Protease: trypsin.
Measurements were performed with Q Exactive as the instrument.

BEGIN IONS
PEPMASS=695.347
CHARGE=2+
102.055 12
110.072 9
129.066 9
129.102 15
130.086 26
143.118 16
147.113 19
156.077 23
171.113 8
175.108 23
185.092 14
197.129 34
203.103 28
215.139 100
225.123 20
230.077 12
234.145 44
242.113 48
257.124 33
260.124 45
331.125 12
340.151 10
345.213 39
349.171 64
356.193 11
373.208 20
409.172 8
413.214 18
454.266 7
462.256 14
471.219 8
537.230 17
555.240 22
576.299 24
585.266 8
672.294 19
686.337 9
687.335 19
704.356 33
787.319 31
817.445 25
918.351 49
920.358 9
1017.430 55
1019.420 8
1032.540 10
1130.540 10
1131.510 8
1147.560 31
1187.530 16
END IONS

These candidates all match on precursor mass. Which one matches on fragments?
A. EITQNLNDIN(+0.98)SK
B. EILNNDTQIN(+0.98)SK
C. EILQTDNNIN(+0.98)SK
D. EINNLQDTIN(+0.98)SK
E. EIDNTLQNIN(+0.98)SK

(E)

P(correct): 99%
Marked peaks: a2 (215.139) | y3 (349.171) | y2 (234.145) | y6 (704.356) | y10 (1147.560) | y1-NH3 (130.086) | y7 (817.445) | y5 (576.299) | b5-H2O (555.240) | b2-H2O (225.123) | y1 (147.113) | y6-NH3 (687.335) | y1-H2O (129.102) | y4 (462.256) | a1 (102.055) | DN internal (230.077) | DNT internal (331.125) | LQN internal (356.193) | b3-H2O (340.151) | y9 (1032.540) | y10-NH3 (1130.540) | b6 (686.337) | QNIN(+0.98) internal (471.219)